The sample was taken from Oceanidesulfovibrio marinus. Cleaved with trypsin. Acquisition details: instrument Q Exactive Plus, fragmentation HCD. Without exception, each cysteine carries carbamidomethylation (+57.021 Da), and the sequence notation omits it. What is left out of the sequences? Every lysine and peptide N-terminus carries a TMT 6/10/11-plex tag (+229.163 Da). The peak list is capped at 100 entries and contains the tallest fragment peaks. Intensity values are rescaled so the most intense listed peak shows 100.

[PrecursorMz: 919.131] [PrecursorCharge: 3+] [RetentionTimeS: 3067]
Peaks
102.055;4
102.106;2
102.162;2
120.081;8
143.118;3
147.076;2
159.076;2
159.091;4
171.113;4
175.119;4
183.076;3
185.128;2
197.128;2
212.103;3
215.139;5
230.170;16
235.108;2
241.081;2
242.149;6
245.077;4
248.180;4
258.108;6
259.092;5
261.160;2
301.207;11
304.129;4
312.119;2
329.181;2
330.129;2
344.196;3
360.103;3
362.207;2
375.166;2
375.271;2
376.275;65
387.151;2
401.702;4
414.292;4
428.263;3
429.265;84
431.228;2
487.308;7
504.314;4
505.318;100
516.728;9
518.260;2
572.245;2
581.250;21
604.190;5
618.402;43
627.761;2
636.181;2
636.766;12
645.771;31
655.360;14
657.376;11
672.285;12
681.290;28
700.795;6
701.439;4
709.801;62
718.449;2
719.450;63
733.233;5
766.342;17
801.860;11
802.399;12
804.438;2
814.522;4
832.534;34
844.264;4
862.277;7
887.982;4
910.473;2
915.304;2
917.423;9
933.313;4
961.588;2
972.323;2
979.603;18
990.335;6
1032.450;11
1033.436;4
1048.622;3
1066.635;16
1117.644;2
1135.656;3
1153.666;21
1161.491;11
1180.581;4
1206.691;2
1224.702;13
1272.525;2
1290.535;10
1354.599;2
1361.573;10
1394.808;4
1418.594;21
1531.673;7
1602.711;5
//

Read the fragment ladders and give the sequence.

At charge 3+, a precursor m/z of 919.131 gives a neutral mass of 2754.371 Da.

y ions read from the C-terminal end; the starting point is water plus a proton (19.018):
y1 376.275: +357.257 = K(+229.16)
y2 505.318: +129.043 = E
y3 618.402: +113.084 = L/I
y4 719.450: +101.048 = T
y5 832.534: +113.084 = L/I
y6 979.603: +147.069 = F
y7 1066.635: +87.032 = S
y8 1153.666: +87.031 = S
y9 1224.702: +71.036 = A
y11 1394.808: +170.106 = a gap, perhaps A + V, or G + L/I
Step from the final y ion to the whole peptide (MH+): 1360.57 = unidentified residues

The b series is read from the N-terminus and starts from a proton (1.007):
b1 301.207: +300.200 = A with the terminal +229.16
b2 429.265: +128.058 = Q
b4 655.360: +226.095 = a gap, perhaps E + P
b5 802.399: +147.039 = M(+15.99)
b6 917.423: +115.024 = D
b7 1032.450: +115.027 = D
b8 1161.491: +129.041 = E
b9 1290.535: +129.044 = E
b10 1361.573: +71.038 = A
b11 1418.594: +57.021 = G
b12 1531.673: +113.079 = L/I
b13 1602.711: +71.038 = A

From these steps alone: AQ[226.095 Da]M(+15.99)DDEEAGLASSFLTLEK. I and L are not distinguished.

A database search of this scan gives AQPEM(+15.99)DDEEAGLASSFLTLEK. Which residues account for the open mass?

PE weighs 226.095, for the gap of 226.095.
The whole peptide comes to 2754.368 Da, against 2754.371 measured.

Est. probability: 0.99
Explained peaks:
- y1, 376.28
- y2, 505.32
- y3, 618.40
- y4, 719.45
- y5, 832.53
- y6, 979.60
- y7, 1066.64
- y8, 1153.67
- y9, 1224.70
- y11, 1394.81
- b1, 301.21
- b2, 429.27
- b4, 655.36
- b5, 802.40
- b6, 917.42
- b7, 1032.45
- b8, 1161.49
- b9, 1290.54
- b10, 1361.57
- b11, 1418.59
- b12, 1531.67
- b13, 1602.71
- y2-H2O, 487.31
- y4-H2O, 701.44
- y5-H2O, 814.52
- y6-H2O, 961.59
- y7-H2O, 1048.62
- y8-H2O, 1135.66
- y9-H2O, 1206.69
- b9-H2O, 1272.53
- b11-CH4SO, 1354.60
- internal-GL-CO, 143.12
- internal-AS, 159.08
- internal-GL, 171.11
- internal-LA, 185.13
- internal-LT-H2O, 197.13
- internal-LT, 215.14
- internal-SF, 235.11
- internal-EE-H2O, 241.08
- internal-AGL, 242.15
- internal-DE, 245.08
- internal-EAG, 258.11
- internal-EE, 259.09
- internal-FL, 261.16
- internal-EEA-H2O, 312.12
- internal-GLAS, 329.18
- internal-EEA, 330.13
- internal-FLT-H2O, 344.20
- internal-DDE, 360.10
- internal-FLT, 362.21
- internal-EEAG, 387.15
- internal-PEM(+15.99)DD, 604.19
- internal-PEM(+15.99)DDE, 733.23
- imm E, 102.06
- imm F, 120.08
- intact tag, 230.17